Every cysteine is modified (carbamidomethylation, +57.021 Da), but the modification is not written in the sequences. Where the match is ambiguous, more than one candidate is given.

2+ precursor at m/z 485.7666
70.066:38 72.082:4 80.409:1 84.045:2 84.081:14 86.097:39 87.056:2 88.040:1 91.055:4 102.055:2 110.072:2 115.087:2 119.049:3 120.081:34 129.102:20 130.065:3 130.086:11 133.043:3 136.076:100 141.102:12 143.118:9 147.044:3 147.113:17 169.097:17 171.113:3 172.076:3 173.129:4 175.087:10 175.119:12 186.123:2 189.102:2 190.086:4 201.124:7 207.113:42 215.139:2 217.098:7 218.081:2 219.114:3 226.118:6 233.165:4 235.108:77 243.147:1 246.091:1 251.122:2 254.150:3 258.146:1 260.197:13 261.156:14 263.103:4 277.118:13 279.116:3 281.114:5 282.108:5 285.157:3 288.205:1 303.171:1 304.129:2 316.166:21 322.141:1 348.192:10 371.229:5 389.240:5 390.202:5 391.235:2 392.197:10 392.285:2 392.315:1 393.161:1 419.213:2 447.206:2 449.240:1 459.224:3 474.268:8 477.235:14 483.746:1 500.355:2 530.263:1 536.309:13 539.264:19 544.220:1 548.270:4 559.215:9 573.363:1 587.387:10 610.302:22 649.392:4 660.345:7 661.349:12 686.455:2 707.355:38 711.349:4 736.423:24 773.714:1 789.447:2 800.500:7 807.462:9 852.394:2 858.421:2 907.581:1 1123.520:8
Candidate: YASLFEIK
Assignment confidence: 99%
Close rivals: none
Formula: C47H71N9O13
Mass error: +1.6 ppm
Share of listed intensity explained: 55%
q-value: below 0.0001
Protein match: ABC transporter, ATP-binding protein (TPHV1_200026, A0A0B7GYI8)
Peak assignments: [(147.113, "y1"), (260.197, "y2"), (389.240, "y3"), (536.309, "y4"), (649.392, "y5"), (736.423, "y6"), (807.462, "y7"), (235.108, "b2"), (322.141, "b3"), (129.102, "y1-H2O"), (130.086, "y1-NH3"), (371.229, "y3-H2O"), (789.447, "y7-H2O"), (217.098, "b2-H2O"), (304.129, "b3-H2O"), (207.113, "a2"), (173.129, "int SL-CO"), (201.124, "int SL"), (277.118, "int FE"), (348.192, "int SLF"), (390.202, "int LFE"), (477.235, "int SLFE"), (84.045, "Imm-E-H2O"), (84.081, "Imm-K-NH3"), (86.097, "Imm-L/I"), (102.055, "Imm-E"), (120.081, "Imm-F"), (136.076, "Imm-Y")]
Probably co-isolated: GINVSLVLR, 2+, precursor 485.81. Ions: b2 171.113, y1 175.119, b3 285.157, y2 288.205, y4 500.355, y5 587.387, y6 686.455, y7 800.500

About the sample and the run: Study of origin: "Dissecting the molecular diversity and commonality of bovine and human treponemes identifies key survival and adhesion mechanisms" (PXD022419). Sample conditions: organism: Treponema phagedenis; material: cell pellet. enzyme=trypsin. The instrument used was Q Exactive.